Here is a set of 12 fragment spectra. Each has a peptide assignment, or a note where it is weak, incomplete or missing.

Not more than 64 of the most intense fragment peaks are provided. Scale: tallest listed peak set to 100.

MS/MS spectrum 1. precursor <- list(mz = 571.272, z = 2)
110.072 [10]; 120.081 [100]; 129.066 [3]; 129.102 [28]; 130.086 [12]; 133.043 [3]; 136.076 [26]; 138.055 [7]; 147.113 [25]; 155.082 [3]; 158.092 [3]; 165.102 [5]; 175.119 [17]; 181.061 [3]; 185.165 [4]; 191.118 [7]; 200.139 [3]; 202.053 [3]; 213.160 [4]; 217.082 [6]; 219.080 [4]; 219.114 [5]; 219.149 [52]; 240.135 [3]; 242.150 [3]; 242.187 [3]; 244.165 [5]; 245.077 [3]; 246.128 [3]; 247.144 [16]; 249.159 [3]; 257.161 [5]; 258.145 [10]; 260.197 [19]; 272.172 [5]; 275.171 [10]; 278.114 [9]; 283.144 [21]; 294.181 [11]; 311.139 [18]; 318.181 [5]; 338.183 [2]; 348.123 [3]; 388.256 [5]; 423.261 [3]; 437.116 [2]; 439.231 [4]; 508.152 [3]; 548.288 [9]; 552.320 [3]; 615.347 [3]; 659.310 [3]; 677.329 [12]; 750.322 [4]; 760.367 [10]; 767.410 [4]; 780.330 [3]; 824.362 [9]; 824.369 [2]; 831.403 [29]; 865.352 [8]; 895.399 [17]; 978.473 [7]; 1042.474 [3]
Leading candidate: VFAM(+15.99)EC(+57.02)IQK
Confidence: 0.99
Assignments: 120.081 -> immonium F, 129.102 -> y1-H2O, 130.086 -> y1-NH3, 133.043 -> immonium C(cam), 147.113 -> y1, 191.118 -> int. FA-CO, 219.080 -> int. AM(+15.99), 219.114 -> int. FA, 219.149 -> a2, 242.150 -> int. IQ, 247.144 -> b2, 257.161 -> y2-H2O, 258.145 -> y2-NH3, 275.171 -> y2, 318.181 -> b3, 348.123 -> int. AM(+15.99)E, 388.256 -> y3, 437.116 -> int. M(+15.99)EC(+57.02), 508.152 -> int. AM(+15.99)EC(+57.02), 548.288 -> y4, 677.329 -> y5, 760.367 -> y6-CH4SO, 824.362 -> y6, 831.403 -> y7-CH4SO, 895.399 -> y7, 978.473 -> y8-CH4SO, 1042.474 -> y8

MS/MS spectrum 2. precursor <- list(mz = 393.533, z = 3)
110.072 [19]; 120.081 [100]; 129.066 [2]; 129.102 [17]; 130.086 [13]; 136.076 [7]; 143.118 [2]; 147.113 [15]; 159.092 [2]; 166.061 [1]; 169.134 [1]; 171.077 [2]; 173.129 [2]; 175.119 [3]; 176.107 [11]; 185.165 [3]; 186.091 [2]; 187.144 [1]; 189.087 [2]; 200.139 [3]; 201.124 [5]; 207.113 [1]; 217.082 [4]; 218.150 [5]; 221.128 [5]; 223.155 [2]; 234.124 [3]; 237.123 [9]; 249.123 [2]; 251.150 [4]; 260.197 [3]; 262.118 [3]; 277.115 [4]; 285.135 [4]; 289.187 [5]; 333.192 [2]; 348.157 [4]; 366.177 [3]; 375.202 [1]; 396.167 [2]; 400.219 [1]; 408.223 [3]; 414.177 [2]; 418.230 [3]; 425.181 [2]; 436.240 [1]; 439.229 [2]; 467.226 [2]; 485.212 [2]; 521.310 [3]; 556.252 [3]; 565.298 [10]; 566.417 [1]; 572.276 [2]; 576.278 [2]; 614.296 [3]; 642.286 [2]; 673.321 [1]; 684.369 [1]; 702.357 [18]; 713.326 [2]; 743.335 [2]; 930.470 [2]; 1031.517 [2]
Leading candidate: FTDLHFEAAK
Confidence: 0.99
Assignments: 110.072 -> immonium H, 120.081 -> immonium F, 129.102 -> y1-H2O, 130.086 -> y1-NH3, 147.113 -> y1, 189.087 -> int. TD-CO, 200.139 -> y2-H2O, 201.124 -> y2-NH3, 217.082 -> int. TD, 218.150 -> y2, 221.128 -> a2, 223.155 -> int. LH-CO, 249.123 -> b2, 251.150 -> int. LH, 285.135 -> int. HF, 289.187 -> y3, 348.157 -> int. FEA, 366.177 -> int. DLH, 396.167 -> int. HFE-H2O, 400.219 -> y4-H2O, 408.223 -> y7++, 414.177 -> int. HFE, 418.230 -> y4, 467.226 -> int. TDLH, 485.212 -> int. HFEA, 565.298 -> y5, 614.296 -> b5, 702.357 -> y6, 930.470 -> y8, 1031.517 -> y9

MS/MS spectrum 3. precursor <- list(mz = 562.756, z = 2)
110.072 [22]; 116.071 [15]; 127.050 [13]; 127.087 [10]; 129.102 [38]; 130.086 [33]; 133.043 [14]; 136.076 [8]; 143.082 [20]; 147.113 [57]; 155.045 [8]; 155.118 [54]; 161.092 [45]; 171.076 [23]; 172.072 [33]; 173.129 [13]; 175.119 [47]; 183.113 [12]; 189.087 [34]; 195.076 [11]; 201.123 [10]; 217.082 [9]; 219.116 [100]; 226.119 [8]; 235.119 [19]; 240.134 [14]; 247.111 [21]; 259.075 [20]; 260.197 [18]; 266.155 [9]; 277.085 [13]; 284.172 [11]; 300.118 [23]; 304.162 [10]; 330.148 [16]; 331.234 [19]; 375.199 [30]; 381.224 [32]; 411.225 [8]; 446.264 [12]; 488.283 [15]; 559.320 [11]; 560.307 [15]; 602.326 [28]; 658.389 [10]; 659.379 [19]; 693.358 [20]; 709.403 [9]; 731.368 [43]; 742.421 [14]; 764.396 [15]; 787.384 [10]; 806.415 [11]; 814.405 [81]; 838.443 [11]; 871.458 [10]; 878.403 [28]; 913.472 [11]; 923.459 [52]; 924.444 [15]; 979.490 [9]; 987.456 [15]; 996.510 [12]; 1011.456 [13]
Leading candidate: M(+15.99)VM(+15.99)ENIAER
Confidence: 0.99
Assignments: 175.119 -> y1, 183.113 -> b2-CH4SO, 219.116 -> a2, 247.111 -> b2, 304.162 -> y2, 330.148 -> b3-CH4SO, 375.199 -> y3, 488.283 -> y4, 602.326 -> y5, 731.368 -> y6, 814.405 -> y7-CH4SO, 878.403 -> y7, 913.472 -> y8-CH4SO

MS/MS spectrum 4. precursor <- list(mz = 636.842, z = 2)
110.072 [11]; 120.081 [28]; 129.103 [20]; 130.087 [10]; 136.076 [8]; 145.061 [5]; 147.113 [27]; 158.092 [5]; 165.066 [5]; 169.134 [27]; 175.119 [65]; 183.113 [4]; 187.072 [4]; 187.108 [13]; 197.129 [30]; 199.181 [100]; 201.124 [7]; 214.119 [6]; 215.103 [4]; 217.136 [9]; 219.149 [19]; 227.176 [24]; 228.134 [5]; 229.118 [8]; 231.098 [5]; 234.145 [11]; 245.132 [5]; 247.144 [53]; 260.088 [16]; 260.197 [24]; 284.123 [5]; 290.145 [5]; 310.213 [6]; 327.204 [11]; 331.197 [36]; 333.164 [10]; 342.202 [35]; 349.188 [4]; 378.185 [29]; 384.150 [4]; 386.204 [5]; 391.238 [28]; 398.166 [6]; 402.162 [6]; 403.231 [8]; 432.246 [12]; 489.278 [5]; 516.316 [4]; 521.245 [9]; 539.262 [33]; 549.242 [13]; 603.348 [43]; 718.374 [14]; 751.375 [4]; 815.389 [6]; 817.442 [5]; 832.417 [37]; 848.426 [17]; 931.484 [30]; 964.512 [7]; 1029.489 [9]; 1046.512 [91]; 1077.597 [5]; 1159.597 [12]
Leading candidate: IIDVNDSILDR
Confidence: 0.60
Other possibilities: IIDVNDSIIDR (0.40)
Assignments, taking the likeliest candidate: 158.092 -> y1-NH3, 175.119 -> y1, 183.113 -> int. SI-H2O, 187.108 -> int. DV-CO, 199.181 -> a2, 201.124 -> int. SI, 214.119 -> int. VN, 215.103 -> int. DV, 227.176 -> b2, 229.118 -> int. ID, 290.145 -> y2, 342.202 -> b3, 386.204 -> y3-NH3, 403.231 -> y3, 516.316 -> y4, 603.348 -> y5, 718.374 -> y6, 815.389 -> y7-NH3, 832.417 -> y7, 931.484 -> y8, 1029.489 -> y9-NH3, 1046.512 -> y9, 1159.597 -> y10

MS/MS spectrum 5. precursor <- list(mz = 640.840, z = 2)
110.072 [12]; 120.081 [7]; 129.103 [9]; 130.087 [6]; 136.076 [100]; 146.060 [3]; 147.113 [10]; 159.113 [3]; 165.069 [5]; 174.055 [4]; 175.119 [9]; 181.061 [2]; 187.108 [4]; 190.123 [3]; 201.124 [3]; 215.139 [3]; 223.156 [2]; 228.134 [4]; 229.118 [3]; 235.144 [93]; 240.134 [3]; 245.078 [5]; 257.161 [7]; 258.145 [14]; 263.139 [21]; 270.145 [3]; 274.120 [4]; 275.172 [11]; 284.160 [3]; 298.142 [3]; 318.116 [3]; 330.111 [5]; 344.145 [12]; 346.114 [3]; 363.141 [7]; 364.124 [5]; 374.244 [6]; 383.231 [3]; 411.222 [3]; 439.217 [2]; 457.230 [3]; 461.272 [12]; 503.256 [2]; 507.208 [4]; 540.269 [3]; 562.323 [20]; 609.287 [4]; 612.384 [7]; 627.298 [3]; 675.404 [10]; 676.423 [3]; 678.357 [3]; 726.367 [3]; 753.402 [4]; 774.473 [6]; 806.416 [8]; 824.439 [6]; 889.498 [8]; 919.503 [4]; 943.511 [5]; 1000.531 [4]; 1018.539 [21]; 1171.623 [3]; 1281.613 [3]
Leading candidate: YVEDVLTSVQK
Confidence: 0.99
Assignments: 129.103 -> y1-H2O, 130.087 -> y1-NH3, 136.076 -> immonium Y, 147.113 -> y1, 159.113 -> int. SV-CO, 187.108 -> int. SV, 201.124 -> int. VE-CO, 215.139 -> int. LT, 228.134 -> int. VQ, 229.118 -> int. VE, 235.144 -> a2, 245.078 -> int. ED, 257.161 -> y2-H2O, 258.145 -> y2-NH3, 263.139 -> b2, 275.172 -> y2, 344.145 -> int. VED, 374.244 -> y3, 457.230 -> int. EDVL, 461.272 -> y4, 507.208 -> b4, 562.323 -> y5, 675.404 -> y6, 774.473 -> y7, 889.498 -> y8, 1000.531 -> y9-H2O, 1018.539 -> y9

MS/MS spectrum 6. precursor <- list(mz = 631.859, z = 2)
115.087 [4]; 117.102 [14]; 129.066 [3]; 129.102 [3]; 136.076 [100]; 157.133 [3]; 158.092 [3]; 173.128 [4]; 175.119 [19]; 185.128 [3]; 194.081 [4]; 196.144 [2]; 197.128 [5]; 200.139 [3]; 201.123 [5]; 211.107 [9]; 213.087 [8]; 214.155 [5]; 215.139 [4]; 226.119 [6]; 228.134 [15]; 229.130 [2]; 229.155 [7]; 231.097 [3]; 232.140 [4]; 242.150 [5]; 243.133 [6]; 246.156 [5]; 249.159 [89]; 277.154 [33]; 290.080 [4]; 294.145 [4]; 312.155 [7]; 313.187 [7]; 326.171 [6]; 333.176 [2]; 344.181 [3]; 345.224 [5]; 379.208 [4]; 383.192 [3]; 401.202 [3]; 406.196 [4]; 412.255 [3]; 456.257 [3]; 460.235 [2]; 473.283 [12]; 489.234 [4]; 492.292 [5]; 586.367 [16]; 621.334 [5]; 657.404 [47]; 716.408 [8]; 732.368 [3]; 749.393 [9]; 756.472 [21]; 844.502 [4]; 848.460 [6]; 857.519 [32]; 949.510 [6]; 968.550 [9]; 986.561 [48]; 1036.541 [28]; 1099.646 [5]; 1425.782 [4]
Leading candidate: YLETVAIQVAR
Confidence: 0.99
Assignments: 136.076 -> immonium Y, 157.133 -> int. AI-CO, 158.092 -> y1-NH3, 173.128 -> int. TV-CO, 175.119 -> y1, 185.128 -> int. AI, 200.139 -> int. QV-CO, 201.123 -> int. TV, 213.087 -> int. ET-H2O, 214.155 -> int. IQ-CO, 215.139 -> int. LE-CO, 228.134 -> int. QV, 229.130 -> y2-NH3, 231.097 -> int. ET, 242.150 -> int. IQ, 243.133 -> int. LE, 246.156 -> y2, 249.159 -> a2, 277.154 -> b2, 313.187 -> int. AIQ, 326.171 -> int. LET-H2O, 344.181 -> int. LET, 345.224 -> y3, 401.202 -> int. ETVA, 406.196 -> b3, 412.255 -> int. VAIQ, 456.257 -> y4-NH3, 473.283 -> y4, 489.234 -> b4-H2O, 586.367 -> y5, 657.404 -> y6, 756.472 -> y7, 857.519 -> y8, 968.550 -> y9-H2O, 986.561 -> y9, 1099.646 -> y10

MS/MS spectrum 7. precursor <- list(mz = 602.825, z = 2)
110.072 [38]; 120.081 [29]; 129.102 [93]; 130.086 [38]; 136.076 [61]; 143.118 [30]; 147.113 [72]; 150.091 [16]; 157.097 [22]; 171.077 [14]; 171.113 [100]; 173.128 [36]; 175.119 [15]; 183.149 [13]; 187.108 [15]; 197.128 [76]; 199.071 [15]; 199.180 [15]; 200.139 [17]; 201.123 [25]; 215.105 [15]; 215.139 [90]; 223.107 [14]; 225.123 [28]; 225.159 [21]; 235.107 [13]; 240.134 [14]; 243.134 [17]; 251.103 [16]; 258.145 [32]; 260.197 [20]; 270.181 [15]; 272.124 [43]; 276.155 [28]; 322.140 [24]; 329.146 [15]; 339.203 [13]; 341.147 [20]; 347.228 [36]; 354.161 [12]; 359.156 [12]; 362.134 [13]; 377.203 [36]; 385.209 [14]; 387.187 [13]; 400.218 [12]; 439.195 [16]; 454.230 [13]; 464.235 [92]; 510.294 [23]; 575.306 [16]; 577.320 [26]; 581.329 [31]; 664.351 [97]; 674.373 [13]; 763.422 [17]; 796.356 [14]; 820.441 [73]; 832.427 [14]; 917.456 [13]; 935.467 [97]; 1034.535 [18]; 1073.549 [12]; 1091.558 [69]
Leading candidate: IGVDGVSISTEK
Confidence: 0.99
Assignments: 129.102 -> y1-H2O, 130.086 -> y1-NH3, 143.118 -> a2, 147.113 -> y1, 157.097 -> int. GV, 171.113 -> b2, 173.128 -> int. SI-CO, 187.108 -> int. VS, 201.123 -> int. SI, 258.145 -> y2-H2O, 270.181 -> b3, 272.124 -> int. GVD, 276.155 -> y2, 329.146 -> int. GVDG, 359.156 -> int. DGVS, 377.203 -> y3, 385.209 -> b4, 464.235 -> y4, 577.320 -> y5, 664.351 -> y6, 763.422 -> y7, 820.441 -> y8, 917.456 -> y9-H2O, 935.467 -> y9, 1034.535 -> y10, 1073.549 -> y11-H2O, 1091.558 -> y11

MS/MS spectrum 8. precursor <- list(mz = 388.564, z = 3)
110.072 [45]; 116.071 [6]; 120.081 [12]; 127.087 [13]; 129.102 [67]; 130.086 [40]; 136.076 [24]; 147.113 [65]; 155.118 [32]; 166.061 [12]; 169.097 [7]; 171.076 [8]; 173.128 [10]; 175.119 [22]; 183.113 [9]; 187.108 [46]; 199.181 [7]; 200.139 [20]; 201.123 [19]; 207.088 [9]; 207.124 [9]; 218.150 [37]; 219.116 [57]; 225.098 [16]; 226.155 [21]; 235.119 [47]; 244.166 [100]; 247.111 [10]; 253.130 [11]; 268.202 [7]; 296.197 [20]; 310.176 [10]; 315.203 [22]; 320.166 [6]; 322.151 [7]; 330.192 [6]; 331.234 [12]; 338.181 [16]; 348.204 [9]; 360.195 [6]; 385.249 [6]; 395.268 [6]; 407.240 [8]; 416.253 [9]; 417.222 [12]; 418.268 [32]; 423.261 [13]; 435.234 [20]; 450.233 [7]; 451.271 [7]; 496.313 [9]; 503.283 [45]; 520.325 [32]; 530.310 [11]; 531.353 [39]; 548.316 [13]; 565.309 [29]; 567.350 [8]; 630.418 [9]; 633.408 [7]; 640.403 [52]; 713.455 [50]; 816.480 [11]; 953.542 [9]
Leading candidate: LPHSLISTAPK
Confidence: 0.99
Species: Spodoptera frugiperda
Assignments: 110.072 -> immonium H, 129.102 -> y1-H2O, 130.086 -> y1-NH3, 147.113 -> y1, 226.155 -> y2-H2O, 244.166 -> y2, 315.203 -> y3, 322.151 -> int. PHS, 330.192 -> b3-H2O, 338.181 -> int. HSL, 348.204 -> b3, 407.240 -> a4, 416.253 -> y4, 417.222 -> b4-H2O, 435.234 -> b4, 503.283 -> y5, 520.325 -> a5, 530.310 -> b5-H2O, 548.316 -> b5, 816.480 -> y8, 953.542 -> y9

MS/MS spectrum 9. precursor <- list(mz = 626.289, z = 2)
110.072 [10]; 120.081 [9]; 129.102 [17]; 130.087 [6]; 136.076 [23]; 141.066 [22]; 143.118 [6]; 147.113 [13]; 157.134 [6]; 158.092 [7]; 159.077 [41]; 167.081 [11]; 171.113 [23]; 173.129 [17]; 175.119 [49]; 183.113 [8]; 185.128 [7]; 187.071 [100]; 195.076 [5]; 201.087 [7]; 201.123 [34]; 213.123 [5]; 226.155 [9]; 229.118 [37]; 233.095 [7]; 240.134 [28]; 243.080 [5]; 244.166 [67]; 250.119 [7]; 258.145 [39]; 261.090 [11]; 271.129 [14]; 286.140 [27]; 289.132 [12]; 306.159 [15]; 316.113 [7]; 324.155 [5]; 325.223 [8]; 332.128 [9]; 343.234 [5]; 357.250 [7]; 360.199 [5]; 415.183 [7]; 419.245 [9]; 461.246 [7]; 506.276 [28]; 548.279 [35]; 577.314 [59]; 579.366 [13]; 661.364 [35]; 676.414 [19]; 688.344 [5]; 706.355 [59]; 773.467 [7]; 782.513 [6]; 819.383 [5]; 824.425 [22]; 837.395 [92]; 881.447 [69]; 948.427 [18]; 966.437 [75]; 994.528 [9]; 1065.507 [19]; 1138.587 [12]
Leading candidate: GEVEMEASIMR
Confidence: 0.99
Assignments: 158.092 -> y1-NH3, 159.077 -> a2, 173.129 -> int. SI-CO, 175.119 -> y1, 183.113 -> int. SI-H2O, 187.071 -> b2, 201.087 -> int. EA, 201.123 -> int. SI, 229.118 -> int. EV, 233.095 -> int. EM-CO, 243.080 -> int. EM-H2O, 258.145 -> a3, 261.090 -> int. EM, 286.140 -> b3, 289.132 -> y2-NH3, 306.159 -> y2, 332.128 -> int. MEA, 415.183 -> b4, 419.245 -> y3, 506.276 -> y4, 577.314 -> y5, 688.344 -> y6-H2O, 706.355 -> y6, 819.383 -> y7-H2O, 837.395 -> y7, 948.427 -> y8-H2O, 966.437 -> y8, 1065.507 -> y9

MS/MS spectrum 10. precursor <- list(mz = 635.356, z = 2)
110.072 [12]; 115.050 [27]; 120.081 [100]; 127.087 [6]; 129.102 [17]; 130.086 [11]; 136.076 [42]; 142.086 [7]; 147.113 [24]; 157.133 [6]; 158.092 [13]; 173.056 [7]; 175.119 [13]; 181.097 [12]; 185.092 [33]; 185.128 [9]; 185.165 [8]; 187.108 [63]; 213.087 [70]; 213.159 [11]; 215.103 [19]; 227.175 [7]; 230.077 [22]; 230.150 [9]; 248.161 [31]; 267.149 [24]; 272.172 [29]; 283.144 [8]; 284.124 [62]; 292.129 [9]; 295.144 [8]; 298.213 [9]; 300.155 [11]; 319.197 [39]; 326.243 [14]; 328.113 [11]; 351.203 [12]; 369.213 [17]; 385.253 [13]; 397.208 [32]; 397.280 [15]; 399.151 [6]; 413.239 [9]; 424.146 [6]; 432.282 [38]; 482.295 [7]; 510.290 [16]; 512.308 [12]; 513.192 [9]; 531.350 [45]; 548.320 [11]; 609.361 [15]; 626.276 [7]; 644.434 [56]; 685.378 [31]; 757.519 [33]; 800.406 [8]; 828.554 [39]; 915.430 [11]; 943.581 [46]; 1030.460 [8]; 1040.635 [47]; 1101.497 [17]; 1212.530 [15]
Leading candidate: GGDPDALIVLATK
Confidence: 0.99
Assignments: 115.050 -> b2, 129.102 -> y1-H2O, 130.086 -> y1-NH3, 147.113 -> y1, 230.077 -> b3, 230.150 -> y2-H2O, 248.161 -> y2, 284.124 -> int. PDA, 298.213 -> int. ALI, 300.155 -> int. DAL, 319.197 -> y3, 326.243 -> int. LIV, 328.113 -> int. DPD, 397.208 -> int. PDAL, 397.280 -> int. ALIV, 399.151 -> int. DPDA, 413.239 -> int. DALI, 424.146 -> b5-H2O, 432.282 -> y4, 510.290 -> int. PDALI, 512.308 -> y10-NH3++, 513.192 -> b6, 531.350 -> y5, 609.361 -> int. PDALIV, 626.276 -> b7, 644.434 -> y6, 757.519 -> y7, 828.554 -> y8, 943.581 -> y9, 1040.635 -> y10

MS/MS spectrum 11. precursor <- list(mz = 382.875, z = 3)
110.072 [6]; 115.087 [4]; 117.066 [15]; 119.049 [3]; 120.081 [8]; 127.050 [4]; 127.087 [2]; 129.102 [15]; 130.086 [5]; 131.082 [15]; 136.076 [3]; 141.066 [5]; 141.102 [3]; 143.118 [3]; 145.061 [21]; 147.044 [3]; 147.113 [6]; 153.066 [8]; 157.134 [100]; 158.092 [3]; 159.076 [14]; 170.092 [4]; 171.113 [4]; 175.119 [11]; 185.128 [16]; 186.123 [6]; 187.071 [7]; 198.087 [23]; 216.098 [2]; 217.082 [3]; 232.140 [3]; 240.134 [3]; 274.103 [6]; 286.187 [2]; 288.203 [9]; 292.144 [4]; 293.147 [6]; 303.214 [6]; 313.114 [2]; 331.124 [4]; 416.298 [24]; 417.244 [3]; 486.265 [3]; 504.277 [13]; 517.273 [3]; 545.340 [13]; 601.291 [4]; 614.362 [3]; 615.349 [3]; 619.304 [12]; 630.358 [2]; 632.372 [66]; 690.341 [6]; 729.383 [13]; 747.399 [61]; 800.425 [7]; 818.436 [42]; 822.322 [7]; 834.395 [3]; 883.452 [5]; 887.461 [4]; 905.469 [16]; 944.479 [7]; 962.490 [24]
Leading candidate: ALGSADSELRK
Confidence: 0.99
Assignments: 117.066 -> int. GS-CO, 127.050 -> int. GS-H2O, 129.102 -> y1-H2O, 130.086 -> y1-NH3, 131.082 -> int. SA-CO, 141.066 -> int. SA-H2O, 143.118 -> int. LG-CO, 145.061 -> int. GS, 147.113 -> y1, 157.134 -> a2, 159.076 -> int. SA, 171.113 -> int. LG, 185.128 -> b2, 187.071 -> int. AD, 198.087 -> int. GSA-H2O, 216.098 -> int. GSA, 217.082 -> int. SE, 274.103 -> int. SAD, 286.187 -> y2-NH3, 303.214 -> y2, 331.124 -> int. GSAD, 416.298 -> y3, 486.265 -> int. SELR, 545.340 -> y4, 614.362 -> y5-H2O, 615.349 -> y5-NH3, 632.372 -> y5, 729.383 -> y6-H2O, 747.399 -> y6, 800.425 -> y7-H2O, 818.436 -> y7, 887.461 -> y8-H2O, 905.469 -> y8, 944.479 -> y9-H2O, 962.490 -> y9

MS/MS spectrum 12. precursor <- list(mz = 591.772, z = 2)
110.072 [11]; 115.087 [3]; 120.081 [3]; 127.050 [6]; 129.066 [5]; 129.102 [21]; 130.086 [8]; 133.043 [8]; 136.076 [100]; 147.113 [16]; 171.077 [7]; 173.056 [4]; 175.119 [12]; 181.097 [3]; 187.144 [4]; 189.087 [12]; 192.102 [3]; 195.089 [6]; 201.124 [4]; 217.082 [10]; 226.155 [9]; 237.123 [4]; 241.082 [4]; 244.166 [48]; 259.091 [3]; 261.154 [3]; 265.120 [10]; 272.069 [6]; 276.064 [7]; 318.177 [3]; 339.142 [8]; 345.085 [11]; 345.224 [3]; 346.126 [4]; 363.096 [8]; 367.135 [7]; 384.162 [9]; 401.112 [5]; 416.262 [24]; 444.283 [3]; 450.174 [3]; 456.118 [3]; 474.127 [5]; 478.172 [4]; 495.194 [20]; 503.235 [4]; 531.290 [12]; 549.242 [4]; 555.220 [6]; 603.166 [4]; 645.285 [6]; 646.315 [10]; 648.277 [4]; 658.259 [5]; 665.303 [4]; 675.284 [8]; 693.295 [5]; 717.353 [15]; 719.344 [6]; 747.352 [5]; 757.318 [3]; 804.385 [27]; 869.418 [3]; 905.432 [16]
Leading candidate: GGYTSADDAGLR
Confidence: 0.99
Assignments: 136.076 -> immonium Y, 175.119 -> y1, 345.224 -> y3, 416.262 -> y4, 531.290 -> y5, 646.315 -> y6, 717.353 -> y7, 804.385 -> y8, 905.432 -> y9

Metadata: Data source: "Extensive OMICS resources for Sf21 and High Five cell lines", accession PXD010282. Species listed for the study: Spodoptera frugiperda and Trichoplusia ni. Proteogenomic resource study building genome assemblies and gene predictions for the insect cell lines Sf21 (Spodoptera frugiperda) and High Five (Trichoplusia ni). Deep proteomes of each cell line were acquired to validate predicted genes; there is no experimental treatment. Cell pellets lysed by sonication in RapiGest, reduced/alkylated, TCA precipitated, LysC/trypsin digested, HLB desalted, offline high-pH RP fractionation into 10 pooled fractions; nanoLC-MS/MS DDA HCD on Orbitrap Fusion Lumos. The digest was prepared with trypsin. Fragments with a clear isotope pattern were recalculated as singly charged ions.